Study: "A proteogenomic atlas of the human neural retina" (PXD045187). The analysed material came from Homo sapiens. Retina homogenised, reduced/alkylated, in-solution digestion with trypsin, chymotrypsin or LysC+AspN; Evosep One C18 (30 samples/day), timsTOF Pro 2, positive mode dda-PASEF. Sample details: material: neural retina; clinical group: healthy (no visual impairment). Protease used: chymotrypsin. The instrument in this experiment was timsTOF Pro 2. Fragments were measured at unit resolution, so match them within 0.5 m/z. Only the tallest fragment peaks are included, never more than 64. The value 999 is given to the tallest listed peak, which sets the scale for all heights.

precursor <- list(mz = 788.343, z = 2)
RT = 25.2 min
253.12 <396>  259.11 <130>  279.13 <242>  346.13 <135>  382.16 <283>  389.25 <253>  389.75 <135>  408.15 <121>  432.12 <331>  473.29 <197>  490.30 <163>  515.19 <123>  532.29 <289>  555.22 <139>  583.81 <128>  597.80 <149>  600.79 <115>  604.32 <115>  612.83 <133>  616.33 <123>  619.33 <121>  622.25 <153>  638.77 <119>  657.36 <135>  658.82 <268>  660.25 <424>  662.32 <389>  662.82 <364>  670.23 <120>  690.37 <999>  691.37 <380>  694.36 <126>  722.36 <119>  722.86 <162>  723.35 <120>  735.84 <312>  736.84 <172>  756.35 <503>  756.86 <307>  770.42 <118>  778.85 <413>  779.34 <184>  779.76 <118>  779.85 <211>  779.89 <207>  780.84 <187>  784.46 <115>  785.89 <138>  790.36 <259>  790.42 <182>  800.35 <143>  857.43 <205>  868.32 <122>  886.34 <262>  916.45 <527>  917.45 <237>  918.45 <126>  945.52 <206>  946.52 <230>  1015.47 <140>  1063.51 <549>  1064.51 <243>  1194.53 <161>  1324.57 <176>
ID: APIHAEAPEFMEM(ox)S
Estimated confidence: 99%
Chemical formula: C68H102N16O23S2
Matched intensity: 44%
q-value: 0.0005
From protein: ATP synthase F(1) complex subunit beta, mitochondrial (ATP5F1B, P06576)
Protein positions: 164-177
Observed mass: 1574.671 Da
Peptide ends: one end was not made by the enzyme
Residues the ladder does not order: A1-A5, P8-E9
Assigned peaks: 690.37 b_7, 1063.51 b_10, 916.45 b_9, 660.25 y_5, 778.85 p-H2O++, 253.12 y_2, 662.32 b_12++, 691.37 b_7 isotope, 735.84 b_13++, 532.29 b_10++, 382.16 y_3, 886.34 y_7, 1064.51 b_10 isotope, 917.45 b_9 isotope, 490.30 b_5, 1194.53 b_11, 597.80 b_11++, 868.32 y_7-H2O, 619.33 b_6